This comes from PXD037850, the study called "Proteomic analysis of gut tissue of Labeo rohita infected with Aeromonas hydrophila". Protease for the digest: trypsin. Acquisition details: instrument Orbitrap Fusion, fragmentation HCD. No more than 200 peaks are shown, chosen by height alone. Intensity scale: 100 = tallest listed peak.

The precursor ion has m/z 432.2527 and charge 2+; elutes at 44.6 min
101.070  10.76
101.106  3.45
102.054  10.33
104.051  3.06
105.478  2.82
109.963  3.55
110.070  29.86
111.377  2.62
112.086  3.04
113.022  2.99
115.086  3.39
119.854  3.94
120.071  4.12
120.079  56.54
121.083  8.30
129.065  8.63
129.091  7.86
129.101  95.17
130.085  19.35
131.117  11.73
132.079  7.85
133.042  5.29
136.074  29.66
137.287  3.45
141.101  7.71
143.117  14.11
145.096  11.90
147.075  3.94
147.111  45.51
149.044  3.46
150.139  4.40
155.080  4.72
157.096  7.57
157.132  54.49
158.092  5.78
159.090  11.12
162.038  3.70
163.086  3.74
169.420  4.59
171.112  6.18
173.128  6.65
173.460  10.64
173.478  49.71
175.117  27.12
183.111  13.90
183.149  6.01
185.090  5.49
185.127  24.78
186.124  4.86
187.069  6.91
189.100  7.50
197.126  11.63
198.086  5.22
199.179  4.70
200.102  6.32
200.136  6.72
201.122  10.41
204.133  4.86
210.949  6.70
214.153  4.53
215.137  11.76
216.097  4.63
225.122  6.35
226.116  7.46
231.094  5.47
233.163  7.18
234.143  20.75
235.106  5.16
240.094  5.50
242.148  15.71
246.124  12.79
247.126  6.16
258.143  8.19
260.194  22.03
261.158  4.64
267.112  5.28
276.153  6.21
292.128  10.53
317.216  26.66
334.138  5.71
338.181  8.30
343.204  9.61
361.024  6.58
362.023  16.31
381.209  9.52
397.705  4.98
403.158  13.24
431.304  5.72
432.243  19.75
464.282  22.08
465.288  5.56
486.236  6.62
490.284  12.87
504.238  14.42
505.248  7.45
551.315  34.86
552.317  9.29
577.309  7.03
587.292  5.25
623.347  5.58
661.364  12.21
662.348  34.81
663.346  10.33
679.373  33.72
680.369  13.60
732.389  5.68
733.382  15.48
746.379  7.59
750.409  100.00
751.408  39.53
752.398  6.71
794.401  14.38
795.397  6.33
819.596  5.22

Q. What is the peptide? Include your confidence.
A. IAQSFGLK 99%

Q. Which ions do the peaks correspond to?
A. 101.070 is imm Q, 101.106 is imm K, 120.079 is imm F, 121.083 is imm F 13C, 129.101 is y1-H2O, 130.085 is y1-NH3, 147.111 is y1, 157.132 is a2, 185.127 is b2, 260.194 is y2, 292.128 is internal SFG, 317.216 is y3, 464.282 is y4, 465.288 is y4 13C, 551.315 is y5, 552.317 is y5 13C, 661.364 is y6-H2O, 662.348 is y6-NH3, 663.346 is y6-NH3 13C, 679.373 is y6, 733.382 is y7-NH3, 750.409 is y7, 751.408 is y7 13C

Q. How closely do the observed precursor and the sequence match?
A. Theoretical m/z 432.2529; mass error -0.5 ppm.

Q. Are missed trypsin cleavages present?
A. None were missed.

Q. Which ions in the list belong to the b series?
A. b2.

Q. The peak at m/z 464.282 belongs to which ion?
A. Identity of m/z 464.282: y4 - the last 4 residues (FGLK), charge 1+.